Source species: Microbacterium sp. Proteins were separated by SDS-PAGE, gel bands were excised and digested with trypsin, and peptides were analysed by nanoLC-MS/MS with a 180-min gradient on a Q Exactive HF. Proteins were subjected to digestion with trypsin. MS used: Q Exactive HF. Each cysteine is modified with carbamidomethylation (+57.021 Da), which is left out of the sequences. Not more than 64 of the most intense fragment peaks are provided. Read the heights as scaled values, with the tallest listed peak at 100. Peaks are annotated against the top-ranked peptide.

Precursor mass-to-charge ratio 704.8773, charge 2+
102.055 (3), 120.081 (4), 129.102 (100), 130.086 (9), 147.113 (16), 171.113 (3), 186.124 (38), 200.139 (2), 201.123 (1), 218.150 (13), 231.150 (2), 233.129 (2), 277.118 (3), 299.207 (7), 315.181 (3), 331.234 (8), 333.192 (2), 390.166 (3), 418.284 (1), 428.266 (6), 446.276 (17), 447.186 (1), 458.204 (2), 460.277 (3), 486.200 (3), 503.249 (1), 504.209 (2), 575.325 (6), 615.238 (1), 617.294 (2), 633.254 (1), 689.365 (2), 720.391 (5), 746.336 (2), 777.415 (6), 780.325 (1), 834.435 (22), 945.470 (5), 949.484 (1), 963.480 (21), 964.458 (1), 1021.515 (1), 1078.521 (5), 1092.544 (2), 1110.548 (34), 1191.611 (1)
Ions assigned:
102.055,immonium E
120.081,immonium F
129.102,y1-18
130.086,y1-17
147.113,y1
171.113,b2
186.124,internal GK
200.139,y2-18
201.123,y2-17
218.150,y2
277.118,internal FE
299.207,b3
331.234,y3
333.192,internal GKF
390.166,internal PYE
418.284,a4
428.266,b4-18
446.276,b4
447.186,internal GPYE
460.277,y4
503.249,internal PYEL
689.365,b7
720.391,y6
777.415,y7
834.435,y8
945.470,y9-18
949.484,b9
963.480,y9
1078.521,b10
1092.544,y10-18
1110.548,y10
1191.611,b11
Sequences that fit:
- LGKFEGGPYELAK | 99%
Chemical formula: C66H101N15O19; Explained intensity: 92%; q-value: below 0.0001; Neutral mass: 1407.740 Da; Residues the ladder does not order: L1-G2, P8-Y9